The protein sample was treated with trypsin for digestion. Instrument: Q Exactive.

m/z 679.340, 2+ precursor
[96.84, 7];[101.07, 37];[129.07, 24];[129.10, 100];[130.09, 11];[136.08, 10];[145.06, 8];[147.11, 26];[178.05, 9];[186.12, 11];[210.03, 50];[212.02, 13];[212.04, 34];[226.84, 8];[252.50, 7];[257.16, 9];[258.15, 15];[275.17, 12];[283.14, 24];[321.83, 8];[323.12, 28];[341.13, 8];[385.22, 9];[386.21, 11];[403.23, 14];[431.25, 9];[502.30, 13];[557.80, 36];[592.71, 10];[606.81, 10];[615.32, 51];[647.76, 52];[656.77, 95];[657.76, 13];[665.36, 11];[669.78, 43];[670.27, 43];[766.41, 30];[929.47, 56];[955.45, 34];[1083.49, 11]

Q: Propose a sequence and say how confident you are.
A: GADGKYTYVQQK - almost certain

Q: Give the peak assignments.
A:
147.11,y1
275.17,y2
403.23,y3
502.30,y4
665.36,y5
766.41,y6
929.47,y7
557.80,y9++
615.32,y10++
129.07,b2
955.45,b9
1083.49,b10
129.10,y1-H2O
130.09,y1-NH3
257.16,y2-H2O
258.15,y2-NH3
385.22,y3-H2O
386.21,y3-NH3
606.81,y10-NH3++
101.07,a2
186.12,internal GK
136.08,Imm-Y

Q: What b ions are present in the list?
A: b2, b9 and b10.

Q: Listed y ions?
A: y1, y2, y3, y4, y5, y6, y7, y9 and y10.

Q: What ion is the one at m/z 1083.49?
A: Identity of m/z 1083.49: b10 - the first 10 residues (GADGKYTYVQ), charge 1+.